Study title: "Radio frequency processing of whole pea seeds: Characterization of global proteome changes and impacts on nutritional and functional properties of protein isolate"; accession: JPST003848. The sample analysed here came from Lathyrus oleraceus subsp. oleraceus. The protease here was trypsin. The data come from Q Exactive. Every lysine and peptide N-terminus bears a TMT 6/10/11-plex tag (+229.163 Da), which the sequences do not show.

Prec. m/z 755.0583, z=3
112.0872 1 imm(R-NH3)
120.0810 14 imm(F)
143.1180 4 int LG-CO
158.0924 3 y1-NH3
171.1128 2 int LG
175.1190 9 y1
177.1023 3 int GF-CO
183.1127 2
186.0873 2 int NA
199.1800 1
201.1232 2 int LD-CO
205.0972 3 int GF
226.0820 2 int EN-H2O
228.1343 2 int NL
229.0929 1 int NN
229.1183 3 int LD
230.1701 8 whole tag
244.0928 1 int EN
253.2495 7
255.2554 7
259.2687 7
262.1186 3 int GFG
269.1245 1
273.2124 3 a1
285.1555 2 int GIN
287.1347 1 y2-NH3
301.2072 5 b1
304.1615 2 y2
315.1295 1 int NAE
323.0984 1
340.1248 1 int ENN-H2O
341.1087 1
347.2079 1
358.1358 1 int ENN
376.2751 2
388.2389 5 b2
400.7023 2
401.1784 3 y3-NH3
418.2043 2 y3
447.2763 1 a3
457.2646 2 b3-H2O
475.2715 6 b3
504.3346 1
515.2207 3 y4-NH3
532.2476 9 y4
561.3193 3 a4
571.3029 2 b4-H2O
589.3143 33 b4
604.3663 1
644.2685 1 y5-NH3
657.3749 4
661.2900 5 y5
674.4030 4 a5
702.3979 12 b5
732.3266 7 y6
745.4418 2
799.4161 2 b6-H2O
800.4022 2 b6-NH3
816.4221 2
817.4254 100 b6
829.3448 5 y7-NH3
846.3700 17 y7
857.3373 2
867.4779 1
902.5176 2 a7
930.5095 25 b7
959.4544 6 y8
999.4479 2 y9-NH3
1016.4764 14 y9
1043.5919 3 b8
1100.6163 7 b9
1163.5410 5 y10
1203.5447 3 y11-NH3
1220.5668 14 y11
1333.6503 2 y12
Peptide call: ASSNLDLLGFGINAENNQ(deam)R
Confidence: 98%
Other possibilities: nothing close
Mods: deamidation on Q18 | Elemental formula: C93[13C]4H156N27[15N]O34 | Mass error: +3.9 ppm | Bonds covered: 18 of 18 | Precursor neutral mass: 2262.153 Da